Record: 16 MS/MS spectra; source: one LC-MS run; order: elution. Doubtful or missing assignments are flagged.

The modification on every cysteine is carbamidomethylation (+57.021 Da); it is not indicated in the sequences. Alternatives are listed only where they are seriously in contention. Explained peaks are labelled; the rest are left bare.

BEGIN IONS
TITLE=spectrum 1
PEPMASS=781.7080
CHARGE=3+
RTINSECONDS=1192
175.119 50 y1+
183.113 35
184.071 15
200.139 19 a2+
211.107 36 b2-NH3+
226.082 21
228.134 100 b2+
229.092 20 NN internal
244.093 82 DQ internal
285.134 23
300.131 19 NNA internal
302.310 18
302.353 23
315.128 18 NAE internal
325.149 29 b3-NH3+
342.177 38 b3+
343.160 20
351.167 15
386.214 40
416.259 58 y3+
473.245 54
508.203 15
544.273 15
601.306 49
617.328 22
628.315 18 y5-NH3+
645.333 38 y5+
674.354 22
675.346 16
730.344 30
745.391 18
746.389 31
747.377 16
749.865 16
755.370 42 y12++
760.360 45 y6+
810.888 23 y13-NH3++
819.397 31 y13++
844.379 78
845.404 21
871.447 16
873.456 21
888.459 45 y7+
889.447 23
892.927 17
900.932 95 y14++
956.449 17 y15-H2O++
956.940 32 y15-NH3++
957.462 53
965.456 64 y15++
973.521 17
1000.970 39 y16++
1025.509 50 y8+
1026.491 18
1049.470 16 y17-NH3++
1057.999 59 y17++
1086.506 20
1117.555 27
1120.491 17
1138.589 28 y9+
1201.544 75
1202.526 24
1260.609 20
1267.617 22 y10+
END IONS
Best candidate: LNNAEYQNQELHKDNDQIR isolated at M+1
Match confidence: almost certain

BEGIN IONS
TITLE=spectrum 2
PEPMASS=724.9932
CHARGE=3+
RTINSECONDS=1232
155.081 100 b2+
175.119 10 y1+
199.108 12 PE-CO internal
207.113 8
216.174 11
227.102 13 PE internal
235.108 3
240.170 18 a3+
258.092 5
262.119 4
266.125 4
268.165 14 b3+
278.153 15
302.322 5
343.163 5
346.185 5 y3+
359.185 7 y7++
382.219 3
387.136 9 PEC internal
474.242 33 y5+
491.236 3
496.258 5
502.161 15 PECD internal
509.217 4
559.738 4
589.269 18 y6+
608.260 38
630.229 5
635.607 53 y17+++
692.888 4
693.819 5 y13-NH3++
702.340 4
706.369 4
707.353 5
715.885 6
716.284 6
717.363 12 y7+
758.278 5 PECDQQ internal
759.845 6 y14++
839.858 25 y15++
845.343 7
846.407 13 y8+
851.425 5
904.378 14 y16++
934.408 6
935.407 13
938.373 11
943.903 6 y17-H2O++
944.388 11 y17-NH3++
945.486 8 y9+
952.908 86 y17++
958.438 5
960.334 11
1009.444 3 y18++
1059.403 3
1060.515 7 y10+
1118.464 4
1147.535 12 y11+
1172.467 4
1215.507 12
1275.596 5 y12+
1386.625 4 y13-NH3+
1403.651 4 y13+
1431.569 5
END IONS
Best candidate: GPIPECDQQSDVEKDGAGNR isolated at M+1
Match confidence: almost certain

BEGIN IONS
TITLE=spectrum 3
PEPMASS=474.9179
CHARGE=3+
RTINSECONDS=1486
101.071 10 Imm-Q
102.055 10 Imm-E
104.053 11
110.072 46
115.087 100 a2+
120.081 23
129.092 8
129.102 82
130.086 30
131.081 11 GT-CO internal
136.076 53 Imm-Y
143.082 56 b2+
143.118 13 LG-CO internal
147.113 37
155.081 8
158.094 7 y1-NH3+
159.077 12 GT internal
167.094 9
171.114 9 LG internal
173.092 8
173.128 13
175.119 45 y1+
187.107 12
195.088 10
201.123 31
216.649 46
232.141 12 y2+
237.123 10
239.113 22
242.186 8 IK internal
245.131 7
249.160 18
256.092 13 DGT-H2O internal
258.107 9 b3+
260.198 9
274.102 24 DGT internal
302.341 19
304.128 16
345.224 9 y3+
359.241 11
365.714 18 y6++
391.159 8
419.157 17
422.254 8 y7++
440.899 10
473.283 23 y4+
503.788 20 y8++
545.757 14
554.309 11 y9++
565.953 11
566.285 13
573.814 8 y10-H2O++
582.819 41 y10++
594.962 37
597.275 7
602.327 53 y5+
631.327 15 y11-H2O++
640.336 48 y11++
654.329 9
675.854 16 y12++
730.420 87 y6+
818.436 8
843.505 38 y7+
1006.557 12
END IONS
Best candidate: AADGTYIKEQLGR isolated at M+1
Match confidence: almost certain

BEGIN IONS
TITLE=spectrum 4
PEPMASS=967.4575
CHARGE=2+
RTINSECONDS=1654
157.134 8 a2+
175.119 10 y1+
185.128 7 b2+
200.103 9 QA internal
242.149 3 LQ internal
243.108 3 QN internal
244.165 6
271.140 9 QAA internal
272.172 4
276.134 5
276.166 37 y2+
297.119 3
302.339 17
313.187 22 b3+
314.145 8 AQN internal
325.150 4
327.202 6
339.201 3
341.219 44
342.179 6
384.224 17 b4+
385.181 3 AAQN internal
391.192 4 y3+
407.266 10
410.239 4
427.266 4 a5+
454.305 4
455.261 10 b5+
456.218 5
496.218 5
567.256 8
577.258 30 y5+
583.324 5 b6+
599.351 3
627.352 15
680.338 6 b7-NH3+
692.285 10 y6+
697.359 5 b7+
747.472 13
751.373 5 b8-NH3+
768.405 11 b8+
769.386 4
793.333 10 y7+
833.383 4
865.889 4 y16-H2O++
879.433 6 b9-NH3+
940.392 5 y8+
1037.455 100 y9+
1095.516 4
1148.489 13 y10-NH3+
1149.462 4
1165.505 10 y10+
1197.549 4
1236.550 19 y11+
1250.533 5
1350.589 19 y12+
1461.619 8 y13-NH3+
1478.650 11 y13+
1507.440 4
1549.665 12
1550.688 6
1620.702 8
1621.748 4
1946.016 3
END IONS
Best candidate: ALQAAQNAQPFTDGEDTR isolated at M+1
Match confidence: almost certain

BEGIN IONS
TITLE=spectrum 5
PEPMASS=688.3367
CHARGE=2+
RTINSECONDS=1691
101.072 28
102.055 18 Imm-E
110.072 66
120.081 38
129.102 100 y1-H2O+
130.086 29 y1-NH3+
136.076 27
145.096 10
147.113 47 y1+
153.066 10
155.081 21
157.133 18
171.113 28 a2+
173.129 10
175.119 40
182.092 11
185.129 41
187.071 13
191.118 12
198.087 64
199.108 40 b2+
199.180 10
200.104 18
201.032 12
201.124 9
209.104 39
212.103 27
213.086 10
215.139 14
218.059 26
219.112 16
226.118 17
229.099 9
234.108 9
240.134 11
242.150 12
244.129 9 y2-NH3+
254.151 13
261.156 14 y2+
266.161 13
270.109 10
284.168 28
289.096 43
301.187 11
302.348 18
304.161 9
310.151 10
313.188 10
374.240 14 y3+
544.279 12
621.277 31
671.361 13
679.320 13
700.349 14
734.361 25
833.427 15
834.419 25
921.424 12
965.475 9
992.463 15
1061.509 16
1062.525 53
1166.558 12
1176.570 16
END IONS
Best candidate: PTDSTLGNSELNK
Match confidence: about even
Could also be: AHTIEDGFISER isolated at M+1 - less likely
More than one peptide fits the precursor and some of the fragments.

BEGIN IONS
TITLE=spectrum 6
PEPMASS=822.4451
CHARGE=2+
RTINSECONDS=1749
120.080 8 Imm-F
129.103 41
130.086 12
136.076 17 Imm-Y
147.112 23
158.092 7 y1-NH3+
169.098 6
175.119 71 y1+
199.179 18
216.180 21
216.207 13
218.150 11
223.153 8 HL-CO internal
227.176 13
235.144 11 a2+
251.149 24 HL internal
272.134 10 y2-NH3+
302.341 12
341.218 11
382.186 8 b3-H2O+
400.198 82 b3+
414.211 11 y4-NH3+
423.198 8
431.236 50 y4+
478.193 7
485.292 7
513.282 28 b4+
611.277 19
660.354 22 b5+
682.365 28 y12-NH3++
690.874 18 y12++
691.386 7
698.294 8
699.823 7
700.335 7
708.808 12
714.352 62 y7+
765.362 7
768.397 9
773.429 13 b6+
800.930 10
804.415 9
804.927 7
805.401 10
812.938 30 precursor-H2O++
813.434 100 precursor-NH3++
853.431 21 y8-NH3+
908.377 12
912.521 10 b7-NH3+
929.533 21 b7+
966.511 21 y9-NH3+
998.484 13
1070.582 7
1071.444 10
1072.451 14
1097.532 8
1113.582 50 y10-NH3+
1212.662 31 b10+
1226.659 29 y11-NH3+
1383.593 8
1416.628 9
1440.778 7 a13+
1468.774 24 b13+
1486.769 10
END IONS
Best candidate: VYHLFIRPGEAANR isolated at M+1
Match confidence: almost certain

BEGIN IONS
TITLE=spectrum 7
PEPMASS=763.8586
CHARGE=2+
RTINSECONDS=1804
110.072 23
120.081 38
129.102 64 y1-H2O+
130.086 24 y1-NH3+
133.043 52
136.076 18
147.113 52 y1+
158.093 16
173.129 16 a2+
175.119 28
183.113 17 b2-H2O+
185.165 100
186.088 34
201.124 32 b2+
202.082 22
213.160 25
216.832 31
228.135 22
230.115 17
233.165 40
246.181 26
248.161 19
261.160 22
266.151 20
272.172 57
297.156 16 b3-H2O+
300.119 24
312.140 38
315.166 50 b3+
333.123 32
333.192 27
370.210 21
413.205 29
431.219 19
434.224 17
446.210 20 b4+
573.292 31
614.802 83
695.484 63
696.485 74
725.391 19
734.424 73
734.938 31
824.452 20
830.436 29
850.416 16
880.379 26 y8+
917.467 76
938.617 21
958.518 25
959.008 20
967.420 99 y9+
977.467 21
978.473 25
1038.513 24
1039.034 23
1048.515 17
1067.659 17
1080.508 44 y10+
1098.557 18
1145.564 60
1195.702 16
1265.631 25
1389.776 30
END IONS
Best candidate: ISNMISSTDDDISK isolated at M+1
Match confidence: about even
Could also be: ISNMLSSTDDDISK isolated at M+1 - about even
Leucine and isoleucine cannot be told apart here.

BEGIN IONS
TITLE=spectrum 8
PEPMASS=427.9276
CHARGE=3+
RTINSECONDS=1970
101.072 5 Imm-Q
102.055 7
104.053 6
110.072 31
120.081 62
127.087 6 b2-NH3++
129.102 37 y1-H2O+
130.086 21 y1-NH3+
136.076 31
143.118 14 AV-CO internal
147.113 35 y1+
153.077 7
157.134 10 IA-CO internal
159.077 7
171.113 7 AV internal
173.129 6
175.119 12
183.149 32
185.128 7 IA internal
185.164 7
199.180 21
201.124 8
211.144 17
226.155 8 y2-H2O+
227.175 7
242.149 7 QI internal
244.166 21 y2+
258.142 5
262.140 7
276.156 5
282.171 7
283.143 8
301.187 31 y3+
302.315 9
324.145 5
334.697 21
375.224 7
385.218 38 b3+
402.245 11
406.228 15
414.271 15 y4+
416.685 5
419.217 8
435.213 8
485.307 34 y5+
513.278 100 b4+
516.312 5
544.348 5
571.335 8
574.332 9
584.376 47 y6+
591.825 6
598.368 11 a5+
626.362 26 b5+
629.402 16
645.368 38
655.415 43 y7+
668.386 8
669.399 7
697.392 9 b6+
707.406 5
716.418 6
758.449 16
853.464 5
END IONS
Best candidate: RIDQIAVALGPK isolated at M+1
Match confidence: almost certain

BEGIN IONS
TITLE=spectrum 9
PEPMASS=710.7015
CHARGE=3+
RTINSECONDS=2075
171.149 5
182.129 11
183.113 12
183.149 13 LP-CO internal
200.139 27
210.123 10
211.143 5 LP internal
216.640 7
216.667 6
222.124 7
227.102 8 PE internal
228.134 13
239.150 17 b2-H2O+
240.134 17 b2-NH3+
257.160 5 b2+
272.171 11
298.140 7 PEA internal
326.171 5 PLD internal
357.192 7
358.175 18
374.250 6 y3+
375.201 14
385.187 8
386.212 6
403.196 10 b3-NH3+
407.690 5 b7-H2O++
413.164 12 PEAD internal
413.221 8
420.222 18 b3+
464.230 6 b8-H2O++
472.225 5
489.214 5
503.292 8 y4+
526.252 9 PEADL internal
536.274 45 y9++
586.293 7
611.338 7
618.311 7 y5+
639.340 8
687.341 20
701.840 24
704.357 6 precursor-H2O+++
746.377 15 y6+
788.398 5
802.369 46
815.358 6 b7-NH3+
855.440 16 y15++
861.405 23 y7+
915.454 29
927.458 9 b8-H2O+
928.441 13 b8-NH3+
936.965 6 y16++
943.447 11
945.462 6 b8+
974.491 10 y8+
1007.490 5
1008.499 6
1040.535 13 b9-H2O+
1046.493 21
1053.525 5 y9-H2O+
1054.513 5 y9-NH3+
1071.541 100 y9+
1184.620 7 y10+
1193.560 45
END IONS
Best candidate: QKYPEADLLPLDQDEARK isolated at M+1
Match confidence: almost certain

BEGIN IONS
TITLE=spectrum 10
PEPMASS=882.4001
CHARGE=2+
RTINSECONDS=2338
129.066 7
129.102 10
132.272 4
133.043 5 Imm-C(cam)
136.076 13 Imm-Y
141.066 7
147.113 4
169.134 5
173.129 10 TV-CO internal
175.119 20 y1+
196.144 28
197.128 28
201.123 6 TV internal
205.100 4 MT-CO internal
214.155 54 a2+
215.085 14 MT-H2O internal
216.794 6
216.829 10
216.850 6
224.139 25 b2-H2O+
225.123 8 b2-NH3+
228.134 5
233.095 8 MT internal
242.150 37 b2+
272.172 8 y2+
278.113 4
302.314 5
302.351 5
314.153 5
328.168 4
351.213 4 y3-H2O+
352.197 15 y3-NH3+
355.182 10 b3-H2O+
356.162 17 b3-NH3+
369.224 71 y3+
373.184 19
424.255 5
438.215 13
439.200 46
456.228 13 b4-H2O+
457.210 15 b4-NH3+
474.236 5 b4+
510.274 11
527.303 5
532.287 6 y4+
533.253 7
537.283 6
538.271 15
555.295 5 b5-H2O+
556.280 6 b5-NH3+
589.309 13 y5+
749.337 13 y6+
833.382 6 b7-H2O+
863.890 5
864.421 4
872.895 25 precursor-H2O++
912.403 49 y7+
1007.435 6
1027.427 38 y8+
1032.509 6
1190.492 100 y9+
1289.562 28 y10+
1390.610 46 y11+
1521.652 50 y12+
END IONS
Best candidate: QLMTVYDYCGYPPR isolated at M+1
Match confidence: almost certain

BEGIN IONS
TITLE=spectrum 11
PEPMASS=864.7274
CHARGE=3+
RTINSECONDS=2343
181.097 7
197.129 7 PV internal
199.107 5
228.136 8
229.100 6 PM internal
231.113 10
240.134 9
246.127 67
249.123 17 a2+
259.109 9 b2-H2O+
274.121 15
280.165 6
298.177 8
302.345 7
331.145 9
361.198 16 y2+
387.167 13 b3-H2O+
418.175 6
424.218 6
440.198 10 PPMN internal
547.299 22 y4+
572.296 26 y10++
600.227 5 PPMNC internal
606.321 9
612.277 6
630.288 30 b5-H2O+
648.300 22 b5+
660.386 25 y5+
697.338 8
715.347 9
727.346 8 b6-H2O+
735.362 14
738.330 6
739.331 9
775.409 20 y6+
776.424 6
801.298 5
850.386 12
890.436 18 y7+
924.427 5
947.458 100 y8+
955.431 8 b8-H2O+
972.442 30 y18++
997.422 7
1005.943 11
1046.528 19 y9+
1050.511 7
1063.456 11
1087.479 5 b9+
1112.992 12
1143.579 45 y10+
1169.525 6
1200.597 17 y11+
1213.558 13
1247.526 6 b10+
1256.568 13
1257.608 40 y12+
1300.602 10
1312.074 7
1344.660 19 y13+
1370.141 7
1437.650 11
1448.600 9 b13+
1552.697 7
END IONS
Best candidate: EFQKDPPMNCSGGPVGDDISVWR isolated at M+1
Match confidence: almost certain

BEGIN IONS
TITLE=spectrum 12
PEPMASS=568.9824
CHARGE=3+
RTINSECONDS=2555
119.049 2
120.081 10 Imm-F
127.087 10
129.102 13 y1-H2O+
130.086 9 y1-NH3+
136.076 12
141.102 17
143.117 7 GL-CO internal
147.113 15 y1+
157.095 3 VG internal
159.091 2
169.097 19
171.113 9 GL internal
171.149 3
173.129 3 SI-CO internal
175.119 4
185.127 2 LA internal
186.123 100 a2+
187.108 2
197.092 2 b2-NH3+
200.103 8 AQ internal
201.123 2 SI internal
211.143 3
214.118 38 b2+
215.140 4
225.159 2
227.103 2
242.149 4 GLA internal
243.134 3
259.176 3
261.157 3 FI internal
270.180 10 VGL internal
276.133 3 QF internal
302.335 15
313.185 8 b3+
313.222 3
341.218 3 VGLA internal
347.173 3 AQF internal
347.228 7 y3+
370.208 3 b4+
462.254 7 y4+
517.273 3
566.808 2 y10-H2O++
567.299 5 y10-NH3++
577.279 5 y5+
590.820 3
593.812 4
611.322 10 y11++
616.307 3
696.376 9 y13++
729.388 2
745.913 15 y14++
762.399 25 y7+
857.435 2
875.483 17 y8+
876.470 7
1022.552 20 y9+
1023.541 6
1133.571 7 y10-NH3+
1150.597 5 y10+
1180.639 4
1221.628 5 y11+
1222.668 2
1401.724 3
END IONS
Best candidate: NVVGLAQFIGKDDSIK isolated at M+1
Match confidence: almost certain

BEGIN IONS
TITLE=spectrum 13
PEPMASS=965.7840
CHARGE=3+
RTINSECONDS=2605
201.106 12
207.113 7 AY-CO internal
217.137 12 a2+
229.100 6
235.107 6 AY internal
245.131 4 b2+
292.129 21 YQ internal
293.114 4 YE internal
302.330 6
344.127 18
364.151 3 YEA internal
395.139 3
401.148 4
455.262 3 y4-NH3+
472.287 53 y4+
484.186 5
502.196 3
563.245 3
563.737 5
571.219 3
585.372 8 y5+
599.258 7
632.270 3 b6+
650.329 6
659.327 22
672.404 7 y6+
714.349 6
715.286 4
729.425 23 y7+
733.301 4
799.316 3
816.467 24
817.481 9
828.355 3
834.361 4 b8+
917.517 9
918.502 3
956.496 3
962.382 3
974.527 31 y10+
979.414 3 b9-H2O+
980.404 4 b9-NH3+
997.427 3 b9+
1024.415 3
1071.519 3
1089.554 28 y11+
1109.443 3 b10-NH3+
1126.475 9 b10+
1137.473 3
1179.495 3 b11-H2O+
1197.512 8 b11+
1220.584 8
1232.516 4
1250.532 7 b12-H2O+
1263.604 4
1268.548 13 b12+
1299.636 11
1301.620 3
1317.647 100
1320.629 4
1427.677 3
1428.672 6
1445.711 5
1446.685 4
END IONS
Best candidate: MIGDNTTTYEAAYQPM[+15.9949]DGTSGSLPSLR isolated at M+3
Match confidence: highly likely

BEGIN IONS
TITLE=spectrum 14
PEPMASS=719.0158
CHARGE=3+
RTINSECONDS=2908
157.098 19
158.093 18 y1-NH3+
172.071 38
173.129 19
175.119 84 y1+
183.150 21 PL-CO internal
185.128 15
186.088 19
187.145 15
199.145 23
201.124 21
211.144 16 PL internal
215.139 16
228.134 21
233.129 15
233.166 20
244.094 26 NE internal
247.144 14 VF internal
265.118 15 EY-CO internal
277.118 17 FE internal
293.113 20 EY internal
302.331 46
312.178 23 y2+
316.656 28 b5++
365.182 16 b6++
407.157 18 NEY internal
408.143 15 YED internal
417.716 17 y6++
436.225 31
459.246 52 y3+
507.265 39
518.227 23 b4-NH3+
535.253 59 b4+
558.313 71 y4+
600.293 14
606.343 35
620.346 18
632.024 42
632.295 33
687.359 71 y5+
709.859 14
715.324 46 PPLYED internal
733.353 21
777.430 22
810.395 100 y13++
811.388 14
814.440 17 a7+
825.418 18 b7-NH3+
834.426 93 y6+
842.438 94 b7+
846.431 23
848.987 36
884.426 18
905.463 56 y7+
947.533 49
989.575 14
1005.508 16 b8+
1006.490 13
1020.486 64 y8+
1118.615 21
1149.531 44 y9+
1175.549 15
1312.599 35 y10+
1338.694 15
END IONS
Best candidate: KNEYPPLYEDAFEVFHR isolated at M+1
Match confidence: almost certain

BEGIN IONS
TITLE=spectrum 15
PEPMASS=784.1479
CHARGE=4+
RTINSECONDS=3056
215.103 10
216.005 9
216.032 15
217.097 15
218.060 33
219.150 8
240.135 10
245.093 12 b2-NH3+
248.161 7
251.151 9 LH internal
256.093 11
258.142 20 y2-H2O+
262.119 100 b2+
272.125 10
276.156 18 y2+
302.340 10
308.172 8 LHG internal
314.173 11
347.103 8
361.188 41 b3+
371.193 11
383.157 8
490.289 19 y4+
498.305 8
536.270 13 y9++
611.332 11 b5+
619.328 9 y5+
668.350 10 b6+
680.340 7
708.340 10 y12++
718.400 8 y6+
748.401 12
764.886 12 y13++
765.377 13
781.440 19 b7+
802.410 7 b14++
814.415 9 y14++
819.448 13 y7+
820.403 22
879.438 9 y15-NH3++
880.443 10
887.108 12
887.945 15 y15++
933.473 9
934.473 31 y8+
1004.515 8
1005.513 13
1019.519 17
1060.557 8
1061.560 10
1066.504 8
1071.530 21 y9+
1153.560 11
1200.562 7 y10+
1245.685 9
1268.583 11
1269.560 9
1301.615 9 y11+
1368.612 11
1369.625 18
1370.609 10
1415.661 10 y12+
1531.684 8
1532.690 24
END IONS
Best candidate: FNVLHGIKEDGFFVLNTEHDTVETLEK isolated at M+2
Match confidence: almost certain

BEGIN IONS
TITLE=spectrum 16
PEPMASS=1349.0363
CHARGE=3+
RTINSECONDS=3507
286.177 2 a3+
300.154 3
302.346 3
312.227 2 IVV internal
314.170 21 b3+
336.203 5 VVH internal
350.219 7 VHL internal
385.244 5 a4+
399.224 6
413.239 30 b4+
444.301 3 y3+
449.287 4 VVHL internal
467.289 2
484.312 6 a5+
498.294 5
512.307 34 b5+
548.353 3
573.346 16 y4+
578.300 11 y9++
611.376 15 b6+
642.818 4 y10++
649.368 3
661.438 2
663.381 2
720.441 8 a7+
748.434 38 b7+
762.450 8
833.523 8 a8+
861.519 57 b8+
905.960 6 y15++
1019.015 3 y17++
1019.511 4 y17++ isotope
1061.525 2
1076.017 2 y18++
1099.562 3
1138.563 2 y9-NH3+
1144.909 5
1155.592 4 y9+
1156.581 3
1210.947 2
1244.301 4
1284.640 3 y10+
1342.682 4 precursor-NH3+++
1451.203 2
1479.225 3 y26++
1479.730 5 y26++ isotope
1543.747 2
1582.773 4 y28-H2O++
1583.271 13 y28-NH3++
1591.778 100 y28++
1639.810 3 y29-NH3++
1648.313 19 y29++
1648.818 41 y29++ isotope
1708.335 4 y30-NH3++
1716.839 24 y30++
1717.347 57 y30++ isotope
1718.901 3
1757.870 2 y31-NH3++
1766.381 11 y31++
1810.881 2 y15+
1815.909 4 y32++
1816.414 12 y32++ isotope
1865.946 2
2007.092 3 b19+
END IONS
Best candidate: AEIVVVHLPQGTSFLTSLNPEGNLLEEPICPDELRR isolated at M+2
Match confidence: highly likely

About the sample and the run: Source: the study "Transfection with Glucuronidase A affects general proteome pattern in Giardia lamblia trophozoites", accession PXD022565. This sample is of Giardia duodenalis assemblage B origin. Digestion of the proteins employed trypsin. MS2 spectra: HCD, acquired on Q Exactive HF.